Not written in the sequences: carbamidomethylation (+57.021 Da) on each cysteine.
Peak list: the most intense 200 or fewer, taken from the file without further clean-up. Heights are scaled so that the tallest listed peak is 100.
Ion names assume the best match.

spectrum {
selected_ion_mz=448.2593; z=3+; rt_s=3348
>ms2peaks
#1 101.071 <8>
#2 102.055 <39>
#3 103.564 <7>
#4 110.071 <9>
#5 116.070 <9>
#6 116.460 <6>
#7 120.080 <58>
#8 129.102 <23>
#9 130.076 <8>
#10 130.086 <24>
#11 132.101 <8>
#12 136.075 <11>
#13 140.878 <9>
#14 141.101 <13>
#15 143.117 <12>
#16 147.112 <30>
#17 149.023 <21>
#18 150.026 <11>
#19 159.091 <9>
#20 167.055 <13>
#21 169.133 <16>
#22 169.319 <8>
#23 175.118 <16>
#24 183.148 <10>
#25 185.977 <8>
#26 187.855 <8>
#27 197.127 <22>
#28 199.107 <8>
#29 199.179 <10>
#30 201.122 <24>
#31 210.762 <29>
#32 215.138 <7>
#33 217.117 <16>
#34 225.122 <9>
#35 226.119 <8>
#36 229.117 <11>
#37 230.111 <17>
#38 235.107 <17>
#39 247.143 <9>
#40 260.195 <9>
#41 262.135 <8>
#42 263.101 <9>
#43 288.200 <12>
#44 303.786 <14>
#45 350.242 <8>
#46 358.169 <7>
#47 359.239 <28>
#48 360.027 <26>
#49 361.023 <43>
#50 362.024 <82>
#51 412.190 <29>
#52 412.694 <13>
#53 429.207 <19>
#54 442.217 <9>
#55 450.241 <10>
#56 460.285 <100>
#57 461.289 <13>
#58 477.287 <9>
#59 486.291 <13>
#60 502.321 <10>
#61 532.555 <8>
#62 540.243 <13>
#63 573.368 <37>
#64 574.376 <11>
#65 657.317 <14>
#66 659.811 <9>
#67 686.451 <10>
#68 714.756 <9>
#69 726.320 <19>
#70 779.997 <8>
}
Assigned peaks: 101.071 [immonium Q]; 102.055 [immonium E]; 175.118 [y1]; 230.111 [b2]; 288.200 [y2]; 358.169 [b3]; 359.239 [y3]; 429.207 [b4]; 460.285 [y4]; 461.289 [y4 isotope]; 573.368 [y5]; 574.376 [y5 isotope]; 657.317 [b6]; 686.451 [y6]
Candidates, best first:
#1 TQQAVEILTALR	near certain, 99%
Mods: none
Theoretical neutral mass: 1341.7616 Da
Error: -4.1 ppm
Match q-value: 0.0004
Source protein: Protein LZIC-like (LOC116291430, A0A6P8HHN3)
Protein positions: 128-139
Order not fixed by the main ion series: T1-Q2, V5-E6

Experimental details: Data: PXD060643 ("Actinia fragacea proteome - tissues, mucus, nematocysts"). The sample is from Actinia fragacea. Sample conditions: extract: SDT buffer protein extract, trypsin digest. Digestion was done with trypsin. Instrument used: Q Exactive HF. Fragmentation used: HCD.